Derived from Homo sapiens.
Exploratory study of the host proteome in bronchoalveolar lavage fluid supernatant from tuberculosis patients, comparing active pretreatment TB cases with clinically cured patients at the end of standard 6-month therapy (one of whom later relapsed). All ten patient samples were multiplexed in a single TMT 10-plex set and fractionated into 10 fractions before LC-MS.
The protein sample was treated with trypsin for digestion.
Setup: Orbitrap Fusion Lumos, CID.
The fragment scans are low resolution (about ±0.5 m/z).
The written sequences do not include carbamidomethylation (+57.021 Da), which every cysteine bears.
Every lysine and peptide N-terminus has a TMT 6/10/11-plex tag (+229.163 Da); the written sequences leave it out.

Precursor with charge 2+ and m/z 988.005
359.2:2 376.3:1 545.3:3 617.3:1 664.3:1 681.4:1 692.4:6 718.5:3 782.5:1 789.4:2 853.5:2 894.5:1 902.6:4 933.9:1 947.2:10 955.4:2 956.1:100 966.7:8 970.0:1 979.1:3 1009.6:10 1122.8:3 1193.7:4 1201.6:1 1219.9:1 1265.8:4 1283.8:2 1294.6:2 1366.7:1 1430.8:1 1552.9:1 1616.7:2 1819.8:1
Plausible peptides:
1) EWFW[+15.9949]DLATGTM[+15.9949]K [90%]
PTMs: oxidation on W4 and oxidation on M11; Calculated monoisotopic mass: 1973.9963 Da; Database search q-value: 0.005; Observed mass: 1973.995 Da; Order taken from the database: E1-W2, G9-K12
Matched peaks: 545.3 b2 | 681.4 y4 | 692.4 b3 | 782.5 y5 | 894.5 b4 | 966.7 y7 | 979.1 p-H2O 2+ | 1009.6 b5 | 1122.8 b6 | 1193.7 b7 | 1265.8 y9-H2O | 1294.6 b8